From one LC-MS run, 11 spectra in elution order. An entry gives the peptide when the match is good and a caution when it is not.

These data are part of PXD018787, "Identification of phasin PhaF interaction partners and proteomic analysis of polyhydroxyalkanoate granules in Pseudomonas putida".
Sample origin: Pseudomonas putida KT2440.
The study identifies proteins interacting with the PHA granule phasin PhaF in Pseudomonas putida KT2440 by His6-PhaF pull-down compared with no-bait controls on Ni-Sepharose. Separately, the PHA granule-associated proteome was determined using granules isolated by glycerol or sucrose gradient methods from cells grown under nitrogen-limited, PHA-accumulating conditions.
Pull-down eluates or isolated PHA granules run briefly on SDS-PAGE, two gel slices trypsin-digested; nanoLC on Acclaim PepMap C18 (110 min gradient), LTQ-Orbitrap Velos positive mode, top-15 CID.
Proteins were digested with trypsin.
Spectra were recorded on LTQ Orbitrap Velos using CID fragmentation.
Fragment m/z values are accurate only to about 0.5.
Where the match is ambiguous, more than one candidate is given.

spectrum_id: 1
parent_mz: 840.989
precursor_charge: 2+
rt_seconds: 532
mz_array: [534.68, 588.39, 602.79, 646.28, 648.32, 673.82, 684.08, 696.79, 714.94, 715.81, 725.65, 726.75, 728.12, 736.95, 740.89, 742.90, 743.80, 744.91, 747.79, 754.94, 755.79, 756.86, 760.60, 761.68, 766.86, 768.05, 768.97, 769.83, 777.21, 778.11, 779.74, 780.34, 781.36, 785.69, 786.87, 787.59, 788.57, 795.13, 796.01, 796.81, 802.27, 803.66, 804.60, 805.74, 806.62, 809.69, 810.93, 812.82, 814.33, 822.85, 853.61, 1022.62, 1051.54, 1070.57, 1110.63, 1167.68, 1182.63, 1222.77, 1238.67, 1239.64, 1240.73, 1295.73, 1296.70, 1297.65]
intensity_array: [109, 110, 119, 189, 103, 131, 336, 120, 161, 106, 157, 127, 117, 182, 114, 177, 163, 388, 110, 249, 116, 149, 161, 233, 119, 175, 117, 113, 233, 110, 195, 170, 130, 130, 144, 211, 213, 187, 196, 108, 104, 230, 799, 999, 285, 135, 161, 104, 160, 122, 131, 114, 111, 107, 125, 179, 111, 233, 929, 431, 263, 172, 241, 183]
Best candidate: TAAAKPAGKTAAAK[Carbamidomethyl]PAAK - low, 40%; TAAAKPAGK[Carbamidomethyl]TAAAKPAAK - very low, 25%
The fragments leave the site open.
Marked peaks under the best match:
1238.67 y13
1239.64 y13 M+1
684.08 y14++
1295.73 b14
1110.63 b13
1022.62 b12-NH3
1070.57 y11

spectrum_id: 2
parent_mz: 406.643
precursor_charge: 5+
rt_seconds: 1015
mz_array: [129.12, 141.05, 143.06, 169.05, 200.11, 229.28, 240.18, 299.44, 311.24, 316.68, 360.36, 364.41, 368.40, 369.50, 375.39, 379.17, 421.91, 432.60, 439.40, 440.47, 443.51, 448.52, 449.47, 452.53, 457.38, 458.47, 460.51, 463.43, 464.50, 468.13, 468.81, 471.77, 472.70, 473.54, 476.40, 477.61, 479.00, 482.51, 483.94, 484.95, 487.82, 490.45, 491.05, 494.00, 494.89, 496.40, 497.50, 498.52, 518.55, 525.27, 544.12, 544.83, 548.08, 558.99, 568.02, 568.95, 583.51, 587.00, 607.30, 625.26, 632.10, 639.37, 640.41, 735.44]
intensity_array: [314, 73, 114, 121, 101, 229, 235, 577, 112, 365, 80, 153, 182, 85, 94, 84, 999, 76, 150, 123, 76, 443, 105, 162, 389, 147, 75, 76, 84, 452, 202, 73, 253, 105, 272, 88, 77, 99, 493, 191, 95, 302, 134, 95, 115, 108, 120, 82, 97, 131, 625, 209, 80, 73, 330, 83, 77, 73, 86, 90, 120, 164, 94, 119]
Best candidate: AAEKPAAKPAAKPAAAKPAAAK - very high, 99%
Marked peaks:
421.91 y14+++
544.12 y18+++
448.52 y10++
457.38 y5
568.02 b12++
129.12 y1-H2O
229.28 y5++
639.37 b7
364.41 y8++
458.47 y5 M+1
632.10 y14++
143.06 b2
200.11 y2-H2O
360.36 y4
548.08 y12++
583.51 y13++
558.99 b12-H2O++
587.00 y19+++

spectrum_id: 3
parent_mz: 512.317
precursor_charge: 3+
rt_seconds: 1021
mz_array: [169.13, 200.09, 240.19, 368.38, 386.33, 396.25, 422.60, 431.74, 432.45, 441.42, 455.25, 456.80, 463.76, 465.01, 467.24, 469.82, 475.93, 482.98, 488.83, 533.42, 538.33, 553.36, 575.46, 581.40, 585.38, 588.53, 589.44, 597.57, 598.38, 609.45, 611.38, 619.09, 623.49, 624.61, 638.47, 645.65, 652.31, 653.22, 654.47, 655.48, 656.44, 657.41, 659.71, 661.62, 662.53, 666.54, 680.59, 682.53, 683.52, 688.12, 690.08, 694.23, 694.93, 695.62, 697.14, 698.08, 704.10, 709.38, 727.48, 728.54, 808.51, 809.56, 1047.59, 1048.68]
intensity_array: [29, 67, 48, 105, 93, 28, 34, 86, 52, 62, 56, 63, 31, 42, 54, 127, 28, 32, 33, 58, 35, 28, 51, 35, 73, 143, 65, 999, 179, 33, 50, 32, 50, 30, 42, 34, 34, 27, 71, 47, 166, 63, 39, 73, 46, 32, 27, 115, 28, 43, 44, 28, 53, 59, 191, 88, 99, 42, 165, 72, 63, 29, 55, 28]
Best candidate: no peptide assigned

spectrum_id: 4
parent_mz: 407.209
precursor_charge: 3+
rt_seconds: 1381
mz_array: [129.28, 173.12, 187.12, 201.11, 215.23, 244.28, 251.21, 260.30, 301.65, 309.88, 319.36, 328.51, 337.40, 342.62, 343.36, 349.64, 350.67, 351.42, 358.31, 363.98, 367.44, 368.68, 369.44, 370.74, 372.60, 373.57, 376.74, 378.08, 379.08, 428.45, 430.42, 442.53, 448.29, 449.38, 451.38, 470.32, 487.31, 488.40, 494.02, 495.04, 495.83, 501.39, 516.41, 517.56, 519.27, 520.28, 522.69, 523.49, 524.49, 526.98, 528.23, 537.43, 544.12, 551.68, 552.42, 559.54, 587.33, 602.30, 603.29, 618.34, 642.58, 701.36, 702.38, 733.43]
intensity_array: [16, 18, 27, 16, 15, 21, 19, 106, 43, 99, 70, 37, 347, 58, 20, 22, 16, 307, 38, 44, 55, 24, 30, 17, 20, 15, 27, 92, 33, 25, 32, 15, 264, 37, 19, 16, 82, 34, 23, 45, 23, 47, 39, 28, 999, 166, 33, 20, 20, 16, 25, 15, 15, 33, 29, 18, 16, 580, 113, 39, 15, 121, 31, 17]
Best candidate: K[Carbamidomethyl]TAEDVAETAK - very low, 35%; [Carbamidomethyl]-KTAEDVAETAK - very low, 30%; KTAE[Carbamidomethyl]DVAETAK - very low, 5%
The fragments leave the site open.
Marked peaks under the best match:
519.27 y5
602.30 b5
351.42 b6++
448.29 y4
520.28 y5 M+1
701.36 b6
603.29 b5 M+1
260.30 y5++
309.88 y6++
378.08 b7-H2O++ or b7-NH3++
487.31 b4
319.36 y3
618.34 y6
449.38 y4 M+1
488.40 b4 M+1
702.38 b6 M+1
733.43 y7

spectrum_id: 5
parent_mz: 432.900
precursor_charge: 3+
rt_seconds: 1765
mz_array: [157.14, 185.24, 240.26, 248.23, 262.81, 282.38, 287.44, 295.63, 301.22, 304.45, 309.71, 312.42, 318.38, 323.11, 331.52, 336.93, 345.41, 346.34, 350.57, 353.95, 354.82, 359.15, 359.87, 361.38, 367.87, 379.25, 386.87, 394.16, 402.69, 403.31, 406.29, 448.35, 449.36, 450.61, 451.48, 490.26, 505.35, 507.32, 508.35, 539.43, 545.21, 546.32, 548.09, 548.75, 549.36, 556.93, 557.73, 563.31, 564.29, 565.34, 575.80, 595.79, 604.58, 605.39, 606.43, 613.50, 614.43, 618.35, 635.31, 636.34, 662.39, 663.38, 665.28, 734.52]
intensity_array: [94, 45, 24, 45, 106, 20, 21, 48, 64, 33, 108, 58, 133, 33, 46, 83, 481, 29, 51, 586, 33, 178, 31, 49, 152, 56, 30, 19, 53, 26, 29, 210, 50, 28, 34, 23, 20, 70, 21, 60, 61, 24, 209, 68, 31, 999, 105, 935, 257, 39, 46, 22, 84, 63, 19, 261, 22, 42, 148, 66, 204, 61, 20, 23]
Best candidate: ALH[Carbamidomethyl]QQVDSLTK - high, 90%
Marked peaks:
556.93 y9++
563.31 y5
613.50 y10++
564.29 y5 M+1
448.35 y4
662.39 y6
367.87 b6++
635.31 b5
318.38 b5++
157.14 a2
604.58 y10-H2O++
507.32 b4
636.34 b5 M+1
663.38 y6 M+1
379.25 b3
449.36 y4 M+1
575.80 b10++
248.23 y2
185.24 b2
490.26 b4-NH3
508.35 b4 M+1

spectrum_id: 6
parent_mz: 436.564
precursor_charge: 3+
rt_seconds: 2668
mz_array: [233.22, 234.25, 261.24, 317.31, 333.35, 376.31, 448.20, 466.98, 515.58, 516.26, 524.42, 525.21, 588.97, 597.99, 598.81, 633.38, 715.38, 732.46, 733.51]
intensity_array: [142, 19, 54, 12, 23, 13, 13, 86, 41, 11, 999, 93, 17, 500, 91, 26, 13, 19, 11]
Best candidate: LFDSLVK[Carbamidomethyl]DGEK - low, 60%; LFDSLVKDGE[Carbamidomethyl]K - very low, 5%
The fragments leave the site open.
Marked peaks under the best match:
524.42 y9++
597.99 y10++
233.22 a2
466.98 y8++
261.24 b2
515.58 y9-H2O++
633.38 y5
333.35 y3
732.46 y6
733.51 y6 M+1

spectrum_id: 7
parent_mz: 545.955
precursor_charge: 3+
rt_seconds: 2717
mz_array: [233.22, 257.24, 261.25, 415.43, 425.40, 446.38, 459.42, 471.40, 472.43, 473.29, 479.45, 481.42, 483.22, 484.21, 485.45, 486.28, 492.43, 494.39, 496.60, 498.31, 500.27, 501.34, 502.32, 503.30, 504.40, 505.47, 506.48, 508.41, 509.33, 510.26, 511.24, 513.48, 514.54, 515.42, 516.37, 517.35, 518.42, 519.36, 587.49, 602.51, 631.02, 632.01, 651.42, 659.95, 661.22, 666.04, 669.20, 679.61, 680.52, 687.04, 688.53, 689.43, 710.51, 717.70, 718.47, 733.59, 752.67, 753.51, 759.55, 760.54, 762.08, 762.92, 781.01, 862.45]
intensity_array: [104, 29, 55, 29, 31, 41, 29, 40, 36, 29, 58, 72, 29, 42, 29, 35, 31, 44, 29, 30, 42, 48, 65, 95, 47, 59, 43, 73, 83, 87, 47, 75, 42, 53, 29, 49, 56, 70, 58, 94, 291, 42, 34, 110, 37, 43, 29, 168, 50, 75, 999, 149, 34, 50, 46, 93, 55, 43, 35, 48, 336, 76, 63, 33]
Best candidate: LFDSLVKDGEK[Carbamidomethyl]AEK - very low, 25%; LFDSLVKDGE[Carbamidomethyl]KAEK - very low, 20%; LFDSLVKDGEKAE[Carbamidomethyl]K - very low, 20%; LFDSLVK[Carbamidomethyl]DGEKAEK - very low, 5%
The fragments leave the site open.
Marked peaks under the best match:
688.53 y12++
762.08 y13++
631.02 y11++
679.61 y12-H2O++
233.22 a2
261.25 b2

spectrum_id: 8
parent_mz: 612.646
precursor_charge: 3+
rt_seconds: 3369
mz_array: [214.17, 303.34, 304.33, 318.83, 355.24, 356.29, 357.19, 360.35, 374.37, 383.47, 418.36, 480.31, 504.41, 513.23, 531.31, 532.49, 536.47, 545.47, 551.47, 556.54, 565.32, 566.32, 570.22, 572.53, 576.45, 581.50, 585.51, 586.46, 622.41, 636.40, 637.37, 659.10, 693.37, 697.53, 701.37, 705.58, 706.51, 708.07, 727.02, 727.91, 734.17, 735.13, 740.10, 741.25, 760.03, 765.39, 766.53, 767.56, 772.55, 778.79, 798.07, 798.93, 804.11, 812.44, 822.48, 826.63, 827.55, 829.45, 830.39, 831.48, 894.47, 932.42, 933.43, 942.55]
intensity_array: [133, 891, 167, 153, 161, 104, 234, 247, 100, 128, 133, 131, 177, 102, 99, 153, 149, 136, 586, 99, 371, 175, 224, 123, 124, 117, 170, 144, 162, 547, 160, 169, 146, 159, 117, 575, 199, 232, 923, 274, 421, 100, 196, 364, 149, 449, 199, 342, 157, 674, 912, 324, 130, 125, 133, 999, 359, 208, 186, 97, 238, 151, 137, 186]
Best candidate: ALGKWSE[Carbamidomethyl]LEEAFDKR - low, 40%; ALGK[Carbamidomethyl]WSELEEAFDKR - very low, 20%; [Carbamidomethyl]-ALGKWSELEEAFDKR - very low, 15%
The fragments leave the site open.
Marked peaks under the best match:
826.63 y13++
798.07 y12++
303.34 y2
551.47 y13+++
636.40 y5
765.39 y6
734.17 y11++
565.32 y4
767.56 b13++
894.47 y7
829.45 b7
766.53 y6 M+1
942.55 b8
504.41 y8++
566.32 y4 M+1
637.37 y5 M+1
318.83 y5++
536.47 b9++
214.17 a3
822.48 b14-H2O++
418.36 y3

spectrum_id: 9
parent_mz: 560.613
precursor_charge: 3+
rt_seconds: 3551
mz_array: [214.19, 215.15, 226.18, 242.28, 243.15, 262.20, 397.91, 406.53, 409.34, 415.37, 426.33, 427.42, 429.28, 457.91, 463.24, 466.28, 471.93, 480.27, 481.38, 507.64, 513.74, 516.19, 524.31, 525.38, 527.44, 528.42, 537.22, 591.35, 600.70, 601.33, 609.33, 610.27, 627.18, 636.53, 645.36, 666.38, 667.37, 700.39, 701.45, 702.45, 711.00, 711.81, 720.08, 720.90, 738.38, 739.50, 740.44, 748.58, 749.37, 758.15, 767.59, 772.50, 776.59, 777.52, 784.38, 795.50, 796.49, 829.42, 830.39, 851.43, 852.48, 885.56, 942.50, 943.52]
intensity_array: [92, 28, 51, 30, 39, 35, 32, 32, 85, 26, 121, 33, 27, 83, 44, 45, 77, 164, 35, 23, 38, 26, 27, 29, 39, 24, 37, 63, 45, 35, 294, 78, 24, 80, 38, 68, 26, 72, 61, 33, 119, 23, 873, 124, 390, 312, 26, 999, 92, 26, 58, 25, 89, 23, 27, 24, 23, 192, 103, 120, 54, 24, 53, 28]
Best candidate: [Carbamidomethyl]-ALGKWSELEEAFDK - low, 45%; ALGK[Carbamidomethyl]WSELEEAFDK - very low, 30%
The fragments leave the site open.
Marked peaks under the best match:
720.08 y12++
738.38 y6
609.33 y5
829.42 b7
480.27 y4
426.33 y7++
851.43 y7
711.00 y12-H2O++
830.39 b7 M+1
214.19 a2 or b4++
776.59 y13++
409.34 y3 or b4-H2O
610.27 y5 M+1
700.39 b6
852.48 y7 M+1
942.50 b8
481.38 y4 M+1
262.20 y2
242.28 b2
943.52 b8 M+1
415.37 b7++

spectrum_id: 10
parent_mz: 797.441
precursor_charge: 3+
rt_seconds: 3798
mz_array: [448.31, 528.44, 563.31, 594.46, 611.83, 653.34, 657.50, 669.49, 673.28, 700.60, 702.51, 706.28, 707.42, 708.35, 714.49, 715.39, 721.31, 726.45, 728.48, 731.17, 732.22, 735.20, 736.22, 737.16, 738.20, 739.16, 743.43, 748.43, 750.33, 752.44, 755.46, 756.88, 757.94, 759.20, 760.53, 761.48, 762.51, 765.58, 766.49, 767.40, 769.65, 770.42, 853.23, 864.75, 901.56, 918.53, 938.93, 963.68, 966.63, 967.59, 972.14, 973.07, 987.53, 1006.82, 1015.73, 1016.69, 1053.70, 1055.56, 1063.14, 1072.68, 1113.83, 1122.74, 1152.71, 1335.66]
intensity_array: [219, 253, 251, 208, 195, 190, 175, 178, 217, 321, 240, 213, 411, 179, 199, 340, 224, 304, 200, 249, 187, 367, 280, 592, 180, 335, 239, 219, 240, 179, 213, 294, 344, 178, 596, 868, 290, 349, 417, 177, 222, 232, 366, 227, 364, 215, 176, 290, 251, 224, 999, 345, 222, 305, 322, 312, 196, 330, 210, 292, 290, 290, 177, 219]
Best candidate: LGVPSRNEIK[Carbamidomethyl]ALHQQVDSLTK - moderate, 70%
Marked peaks:
972.14 b17++
737.16 b13++
715.39 b19+++
1055.56 y9
1015.73 b18++
1113.83 b20-H2O++
1122.74 b20++
563.31 y5
966.63 b9
769.65 y13++
1335.66 b12
448.31 y4
918.53 y8
1063.14 b19-H2O++
594.46 y15+++

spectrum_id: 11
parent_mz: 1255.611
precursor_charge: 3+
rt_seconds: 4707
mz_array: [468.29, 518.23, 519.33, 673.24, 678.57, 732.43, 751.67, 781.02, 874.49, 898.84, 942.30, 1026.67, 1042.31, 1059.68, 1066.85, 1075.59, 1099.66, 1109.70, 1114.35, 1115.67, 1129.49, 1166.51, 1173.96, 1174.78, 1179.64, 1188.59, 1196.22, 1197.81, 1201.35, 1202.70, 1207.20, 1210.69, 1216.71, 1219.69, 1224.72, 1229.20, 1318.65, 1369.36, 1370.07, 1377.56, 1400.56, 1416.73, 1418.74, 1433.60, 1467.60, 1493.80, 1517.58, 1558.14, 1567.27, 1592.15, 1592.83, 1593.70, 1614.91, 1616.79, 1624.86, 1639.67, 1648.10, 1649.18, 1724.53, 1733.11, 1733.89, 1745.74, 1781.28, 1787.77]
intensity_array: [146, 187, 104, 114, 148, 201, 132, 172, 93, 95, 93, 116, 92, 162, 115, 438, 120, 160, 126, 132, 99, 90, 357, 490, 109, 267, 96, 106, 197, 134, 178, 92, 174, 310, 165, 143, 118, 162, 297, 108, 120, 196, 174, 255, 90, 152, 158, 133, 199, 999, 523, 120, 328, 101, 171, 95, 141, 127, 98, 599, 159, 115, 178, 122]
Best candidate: EAVPALPGYQFGSVTETDLN[Deamidated]QDLELDEVTLDQAGK with an M+1 precursor - low, 55%; EAVPALPGYQFGSVTETDLNQDLELDEVTLDQAGK with an M+2 precursor - very low, 20%; EAVPALPGYQFGSVTETDLNQ[Deamidated]DLELDEVTLDQAGK with an M+1 precursor - very low, 15%
Deamidation and a 13C precursor both add about 1 Da.
Marked peaks under the best match:
1592.15 y29++
1733.11 y32++
1174.78 y21++
1075.59 y10
1614.91 b30-H2O++
1370.07 y25++
1188.59 y11
1433.60 y26++
732.43 y7
1567.27 b29++
1416.73 b14
518.23 y5
1059.68 y19++
468.29 b5
1026.67 b10
874.49 b17++